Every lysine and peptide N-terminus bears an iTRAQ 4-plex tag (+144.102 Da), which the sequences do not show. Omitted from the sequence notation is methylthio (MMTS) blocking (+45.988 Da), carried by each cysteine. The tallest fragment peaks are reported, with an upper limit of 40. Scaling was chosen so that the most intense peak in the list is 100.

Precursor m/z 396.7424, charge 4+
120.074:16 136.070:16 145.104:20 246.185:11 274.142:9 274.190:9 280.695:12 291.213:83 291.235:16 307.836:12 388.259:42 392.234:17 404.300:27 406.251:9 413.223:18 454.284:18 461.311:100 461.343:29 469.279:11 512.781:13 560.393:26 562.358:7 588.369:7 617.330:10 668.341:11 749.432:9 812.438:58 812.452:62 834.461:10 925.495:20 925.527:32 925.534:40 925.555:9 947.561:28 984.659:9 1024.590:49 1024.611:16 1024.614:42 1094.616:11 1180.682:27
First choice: ERPIGDLVVGLK
How sure: 0.90
Calculated mass: 1582.9650 Da; Share of listed intensity explained: 35%; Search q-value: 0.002; Order taken from the database: E1-D6, V9-G10
What each peak is:
ion	m/z
y1	291.213
y2	404.300
y4	560.393
y4++	280.695
b6	812.438
b7	925.527
b8	1024.590
b10	1180.682
y1-NH3	274.190
b2-NH3	413.223

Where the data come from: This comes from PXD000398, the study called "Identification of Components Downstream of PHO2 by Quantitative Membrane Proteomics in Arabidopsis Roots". The analysed material came from Arabidopsis thaliana. Peptides were generated by digestion with trypsin. Analysis was carried out on TripleTOF 5600.